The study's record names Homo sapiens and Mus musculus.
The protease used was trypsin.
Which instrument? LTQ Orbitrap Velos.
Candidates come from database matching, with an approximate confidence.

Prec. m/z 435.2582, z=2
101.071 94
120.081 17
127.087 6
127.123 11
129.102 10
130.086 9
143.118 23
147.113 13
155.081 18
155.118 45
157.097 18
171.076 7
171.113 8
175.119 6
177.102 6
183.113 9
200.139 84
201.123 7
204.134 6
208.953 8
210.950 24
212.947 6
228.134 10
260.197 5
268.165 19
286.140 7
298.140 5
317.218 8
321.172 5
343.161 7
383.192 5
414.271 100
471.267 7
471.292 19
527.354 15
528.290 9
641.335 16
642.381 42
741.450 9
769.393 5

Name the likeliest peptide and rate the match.
1. [Carbamidomethyl]-AVDIPGLK - 85%
2. anything else - 15%

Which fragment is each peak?
147.113 (y1), 260.197 (y2), 317.218 (y3), 414.271 (y4), 527.354 (y5), 642.381 (y6), 741.450 (y7), 228.134 (b2), 343.161 (b3), 129.102 (y1-H2O), 130.086 (y1-NH3), 101.071 (a1), 200.139 (a2), 127.087 (int PG-CO), 143.118 (int GL-CO), 155.081 (int PG), 171.113 (int GL), 268.165 (int IPG), 383.192 (int DIPG)

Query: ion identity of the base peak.
For m/z 414.271, the assignment is y4: the last 4 residues (PGLK), charge 1+.